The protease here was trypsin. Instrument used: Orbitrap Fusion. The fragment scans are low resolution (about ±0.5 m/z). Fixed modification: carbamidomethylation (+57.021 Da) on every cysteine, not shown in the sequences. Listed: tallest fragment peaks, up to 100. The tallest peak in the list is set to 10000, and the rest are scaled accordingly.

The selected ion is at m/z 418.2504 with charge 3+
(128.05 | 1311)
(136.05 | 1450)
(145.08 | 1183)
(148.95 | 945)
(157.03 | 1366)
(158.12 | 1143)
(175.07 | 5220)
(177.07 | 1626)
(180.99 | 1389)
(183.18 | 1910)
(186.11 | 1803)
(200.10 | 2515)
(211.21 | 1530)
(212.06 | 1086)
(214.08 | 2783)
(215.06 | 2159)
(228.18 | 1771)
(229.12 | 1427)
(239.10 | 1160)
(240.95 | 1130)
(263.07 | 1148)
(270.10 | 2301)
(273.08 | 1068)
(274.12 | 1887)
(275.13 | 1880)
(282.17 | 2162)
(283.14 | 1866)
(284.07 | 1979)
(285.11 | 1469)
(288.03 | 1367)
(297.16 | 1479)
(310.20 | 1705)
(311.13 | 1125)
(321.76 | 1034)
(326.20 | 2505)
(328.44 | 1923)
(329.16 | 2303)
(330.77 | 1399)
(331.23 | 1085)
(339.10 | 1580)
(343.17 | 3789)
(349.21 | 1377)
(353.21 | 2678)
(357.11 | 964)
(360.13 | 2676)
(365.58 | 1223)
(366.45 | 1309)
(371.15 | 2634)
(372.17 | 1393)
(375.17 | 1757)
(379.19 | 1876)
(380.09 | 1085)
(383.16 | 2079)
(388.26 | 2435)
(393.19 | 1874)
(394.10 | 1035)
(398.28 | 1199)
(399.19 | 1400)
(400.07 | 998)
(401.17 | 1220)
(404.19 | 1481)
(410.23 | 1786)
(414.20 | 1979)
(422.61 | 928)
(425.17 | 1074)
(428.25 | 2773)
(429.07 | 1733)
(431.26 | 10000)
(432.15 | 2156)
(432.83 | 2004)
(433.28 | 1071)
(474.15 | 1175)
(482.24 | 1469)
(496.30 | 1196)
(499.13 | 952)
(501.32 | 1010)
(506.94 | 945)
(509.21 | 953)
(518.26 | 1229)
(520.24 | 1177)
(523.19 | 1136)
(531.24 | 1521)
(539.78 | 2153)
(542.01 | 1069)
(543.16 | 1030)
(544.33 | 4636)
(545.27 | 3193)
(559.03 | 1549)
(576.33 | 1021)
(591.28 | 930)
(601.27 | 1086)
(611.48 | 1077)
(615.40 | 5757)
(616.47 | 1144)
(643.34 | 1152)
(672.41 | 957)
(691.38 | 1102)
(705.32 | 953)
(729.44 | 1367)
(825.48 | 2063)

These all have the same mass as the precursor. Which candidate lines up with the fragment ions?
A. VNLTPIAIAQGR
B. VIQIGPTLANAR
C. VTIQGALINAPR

It is A, VNLTPIAIAQGR.

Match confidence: 0.99
Assigned peaks:
175.07	y1
186.11	a2
214.08	b2 or y2-H2O
310.20	b3-NH3
343.17	y3-NH3
360.13	y3
410.23	b4-H2O
414.20	y4-NH3
428.25	b4
431.26	y4
432.15	y4 M+1
539.78	b11++
544.33	y5
615.40	y6
616.47	y6 M+1
825.48	y8